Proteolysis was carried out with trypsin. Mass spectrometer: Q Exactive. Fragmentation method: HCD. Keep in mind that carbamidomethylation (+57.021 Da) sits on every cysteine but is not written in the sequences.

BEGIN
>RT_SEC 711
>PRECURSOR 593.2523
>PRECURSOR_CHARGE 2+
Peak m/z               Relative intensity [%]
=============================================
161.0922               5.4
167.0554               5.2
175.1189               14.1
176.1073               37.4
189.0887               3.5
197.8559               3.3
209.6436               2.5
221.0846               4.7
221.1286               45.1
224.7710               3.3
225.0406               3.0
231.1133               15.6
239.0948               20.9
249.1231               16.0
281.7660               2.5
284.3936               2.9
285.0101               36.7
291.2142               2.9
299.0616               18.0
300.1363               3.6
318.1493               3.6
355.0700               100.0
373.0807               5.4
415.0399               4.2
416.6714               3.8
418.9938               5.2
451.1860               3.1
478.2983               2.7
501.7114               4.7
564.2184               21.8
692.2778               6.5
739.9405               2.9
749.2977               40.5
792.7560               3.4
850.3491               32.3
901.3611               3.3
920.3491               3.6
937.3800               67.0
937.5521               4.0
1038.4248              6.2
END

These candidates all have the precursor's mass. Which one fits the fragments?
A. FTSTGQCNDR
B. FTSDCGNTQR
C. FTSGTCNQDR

A fits best. Ion types: b and y; matched: 8 for A, 6 for B and 6 for C.

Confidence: 0.99
Peaks accounted for:
937.3800	y8
221.1286	a2
749.2977	y6
850.3491	y7
564.2184	y4
249.1231	b2
231.1133	b2-H2O
175.1189	y1
692.2778	y5
1038.4248	y9
161.0922	TS-CO internal
416.6714	y7-H2O++
920.3491	y8-NH3
189.0887	TS internal